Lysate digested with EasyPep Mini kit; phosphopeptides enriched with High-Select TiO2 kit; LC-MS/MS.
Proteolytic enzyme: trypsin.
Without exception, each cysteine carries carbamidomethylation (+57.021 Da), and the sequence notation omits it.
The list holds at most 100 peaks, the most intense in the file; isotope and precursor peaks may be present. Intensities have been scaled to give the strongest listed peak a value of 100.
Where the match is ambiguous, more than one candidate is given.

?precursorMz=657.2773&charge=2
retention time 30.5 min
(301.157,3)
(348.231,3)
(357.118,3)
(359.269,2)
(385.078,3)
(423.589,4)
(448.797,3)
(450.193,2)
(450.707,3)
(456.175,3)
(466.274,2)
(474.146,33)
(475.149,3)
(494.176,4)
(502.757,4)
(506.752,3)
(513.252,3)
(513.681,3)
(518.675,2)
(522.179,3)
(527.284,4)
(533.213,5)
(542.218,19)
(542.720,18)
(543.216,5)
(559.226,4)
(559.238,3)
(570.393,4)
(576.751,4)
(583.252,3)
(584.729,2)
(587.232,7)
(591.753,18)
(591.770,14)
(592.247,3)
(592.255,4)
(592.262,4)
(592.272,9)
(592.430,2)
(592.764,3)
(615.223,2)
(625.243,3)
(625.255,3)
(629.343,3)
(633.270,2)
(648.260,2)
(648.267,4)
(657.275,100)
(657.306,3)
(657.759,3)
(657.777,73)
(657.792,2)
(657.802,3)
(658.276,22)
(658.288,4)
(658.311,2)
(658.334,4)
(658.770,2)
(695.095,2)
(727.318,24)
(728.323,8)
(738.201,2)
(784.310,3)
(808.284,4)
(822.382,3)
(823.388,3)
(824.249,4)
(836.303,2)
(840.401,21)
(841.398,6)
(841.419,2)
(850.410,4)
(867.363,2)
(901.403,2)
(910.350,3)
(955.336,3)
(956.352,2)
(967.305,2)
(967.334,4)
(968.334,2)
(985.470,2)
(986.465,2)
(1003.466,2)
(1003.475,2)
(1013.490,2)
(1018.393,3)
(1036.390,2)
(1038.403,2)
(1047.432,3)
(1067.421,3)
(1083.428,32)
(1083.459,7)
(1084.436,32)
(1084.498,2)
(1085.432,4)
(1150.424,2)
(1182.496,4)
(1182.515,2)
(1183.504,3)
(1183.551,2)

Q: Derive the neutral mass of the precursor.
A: A neutral mass of 1312.540 Da follows from (m/z − 1.00728) × 2.

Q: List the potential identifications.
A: MVY(+79.97)IY(+79.97)HSLK
Estimated confidence: 99%
Could also be: none

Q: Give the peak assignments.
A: 357.118 = int. Y(+79.97)I | 466.274 = y4-H2O | 474.146 = b3 | 475.149 = b3 13C | 494.176 = int. IY(+79.97)H | 518.675 = b7-H2O++ | 533.213 = y7-H2O++ | 542.218 = y7++ | 542.720 = y7++ 13C | 559.238 = a4 | 587.232 = b4 | 591.753 = y8++ | 592.255 = y8++ 13C | 648.267 = precursor-H2O++ | 657.275 = precursor++ | 657.777 = precursor++ 13C | 658.276 = precursor++ 13C2 | 727.318 = y5 | 728.323 = y5 13C | 822.382 = y6-H2O | 823.388 = y6-H2O 13C | 840.401 = y6 | 841.398 = y6 13C | 967.305 = b6 | 1083.428 = y7 | 1084.436 = y7 13C | 1085.432 = y7 13C2 | 1182.496 = y8 | 1183.504 = y8 13C